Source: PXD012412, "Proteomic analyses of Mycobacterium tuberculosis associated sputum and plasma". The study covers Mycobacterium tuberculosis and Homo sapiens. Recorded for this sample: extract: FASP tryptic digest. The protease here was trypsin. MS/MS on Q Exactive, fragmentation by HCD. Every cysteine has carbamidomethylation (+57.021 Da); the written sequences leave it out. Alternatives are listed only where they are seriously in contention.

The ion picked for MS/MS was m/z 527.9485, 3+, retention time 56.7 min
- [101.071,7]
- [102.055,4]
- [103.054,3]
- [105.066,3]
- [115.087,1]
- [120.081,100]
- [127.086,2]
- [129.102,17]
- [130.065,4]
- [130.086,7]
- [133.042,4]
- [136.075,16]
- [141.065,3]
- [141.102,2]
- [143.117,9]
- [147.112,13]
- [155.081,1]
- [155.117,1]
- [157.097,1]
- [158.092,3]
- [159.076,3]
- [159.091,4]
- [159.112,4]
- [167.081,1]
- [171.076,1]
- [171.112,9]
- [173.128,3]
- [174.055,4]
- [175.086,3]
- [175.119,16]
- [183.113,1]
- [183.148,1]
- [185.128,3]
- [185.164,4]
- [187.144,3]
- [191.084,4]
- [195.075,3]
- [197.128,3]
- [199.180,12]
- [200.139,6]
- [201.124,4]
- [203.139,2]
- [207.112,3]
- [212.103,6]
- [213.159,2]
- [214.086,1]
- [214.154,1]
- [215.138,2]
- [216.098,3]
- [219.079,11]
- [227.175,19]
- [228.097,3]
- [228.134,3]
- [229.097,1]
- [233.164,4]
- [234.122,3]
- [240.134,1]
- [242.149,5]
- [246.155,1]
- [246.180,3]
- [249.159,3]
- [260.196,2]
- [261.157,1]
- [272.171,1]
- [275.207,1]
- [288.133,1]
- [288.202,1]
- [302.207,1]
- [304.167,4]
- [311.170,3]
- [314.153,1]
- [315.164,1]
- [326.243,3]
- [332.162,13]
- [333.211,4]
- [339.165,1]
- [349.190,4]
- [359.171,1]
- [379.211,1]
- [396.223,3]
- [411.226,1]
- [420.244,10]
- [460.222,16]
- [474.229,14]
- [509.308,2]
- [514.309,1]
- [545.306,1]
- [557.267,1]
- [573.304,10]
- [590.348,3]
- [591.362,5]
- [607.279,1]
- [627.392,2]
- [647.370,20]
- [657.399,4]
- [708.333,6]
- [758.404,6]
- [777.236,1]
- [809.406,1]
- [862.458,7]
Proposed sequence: M[+15.9949]ALQIFSQGGISSVK (prob. 99%)
PTMs: oxidation on M1
Chemical formula: C69H116N18O22S
Precursor mass error: +0.3 ppm
Bond coverage: 11 of 14
Protein's organism: Homo sapiens
Neutral mass: 1580.824 Da
Peptide ends: one end was not made by the enzyme
Order not fixed by the main ion series: M1-A2, S7-Q8, G10-I11
Annotated peaks: 120.08 -> immonium F | 647.37 -> y7 | 129.10 -> y1-H2O | 460.22 -> b4 | 332.16 -> b3 | 147.11 -> y1 | 219.08 -> b2 | 420.24 -> y4 | 573.30 -> b5 | 143.12 -> int GI-CO | 171.11 -> int GI | 862.46 -> y9 | 130.09 -> y1-NH3 | 101.07 -> immonium Q | 758.40 -> y8-NH3 | 242.15 -> int LQ | 201.12 -> int IS | 191.08 -> a2 | 304.17 -> a3 | 233.16 -> int IF-CO | 333.21 -> y3 | 216.10 -> int SQ | 246.18 -> y2 | 590.35 -> y6 | 228.13 -> int GGI | 185.13 -> int AL | 173.13 -> int IS-CO | 396.22 -> b4-CH4SO | 509.31 -> b5-CH4SO | 545.31 -> a5 | 183.11 -> int IS-H2O | 379.21 -> y8-H2O^2+ | 214.15 -> int LQ-CO | 261.16 -> int IF | 315.16 -> int GGIS | 314.15 -> b3-H2O | 155.08 -> b2-CH4SO